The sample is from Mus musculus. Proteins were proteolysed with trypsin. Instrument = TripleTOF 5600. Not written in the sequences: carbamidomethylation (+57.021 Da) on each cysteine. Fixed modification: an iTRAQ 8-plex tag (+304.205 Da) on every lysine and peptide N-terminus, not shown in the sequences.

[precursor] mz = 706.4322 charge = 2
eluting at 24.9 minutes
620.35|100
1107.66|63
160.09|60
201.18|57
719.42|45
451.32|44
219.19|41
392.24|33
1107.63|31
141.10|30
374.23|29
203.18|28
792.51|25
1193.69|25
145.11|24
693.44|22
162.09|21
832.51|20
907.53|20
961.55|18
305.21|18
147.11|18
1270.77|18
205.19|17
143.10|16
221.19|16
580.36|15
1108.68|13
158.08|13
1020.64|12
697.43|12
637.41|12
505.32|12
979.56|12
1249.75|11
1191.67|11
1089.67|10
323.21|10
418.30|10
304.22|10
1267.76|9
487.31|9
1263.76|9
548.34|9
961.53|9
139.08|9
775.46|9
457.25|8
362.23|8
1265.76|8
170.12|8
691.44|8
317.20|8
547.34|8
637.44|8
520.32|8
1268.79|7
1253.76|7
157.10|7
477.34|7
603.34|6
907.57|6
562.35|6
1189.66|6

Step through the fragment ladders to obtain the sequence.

The neutral mass of the precursor (m/z 706.4322, 2+) is 1410.850 Da.

Here is the y series, read from the C-terminus and starting from water plus a proton (19.018):
y1 451.32: +432.30 = K(+304.21)
y2 580.36: +129.04 = E
y3 693.44: +113.08 = L/I
y4 792.51: +99.07 = V
y5 907.53: +115.02 = D
Difference between MH+ and the last y ion: 504.33 = a gap (could be L/I + S, or T + V, after taking off the terminal +304.21, in either order)

From the N-terminus, the b series, with one proton (1.007) as its origin:
b1 392.24: +391.23 = S with the terminal +304.21
b2 505.32: +113.08 = L/I
b3 620.35: +115.03 = D
b4 719.42: +99.07 = V
b5 832.51: +113.09 = L/I
b6 961.55: +129.04 = E
Delta (MH+ - H2O - last b): 432.30 = K(+304.21)

The peptide assignment is SIDVIEK, for which the calculated mass is 1410.854 Da. The ladders do not distinguish L from I.

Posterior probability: 90%
Alternative assignments: SIDVLEK (prob. 5%)
Explained peaks (first sequence):
b3: 620.35
b4: 719.42
y1: 451.32
b1: 392.24
y4: 792.51
y3: 693.44
b5: 832.51
y5: 907.53
b6: 961.55
whole tag: 305.21
y2: 580.36
y6: 1020.64
prec-18^2: 697.43
b2: 505.32
b2-18: 487.31
a2: 477.34
y2-18: 562.35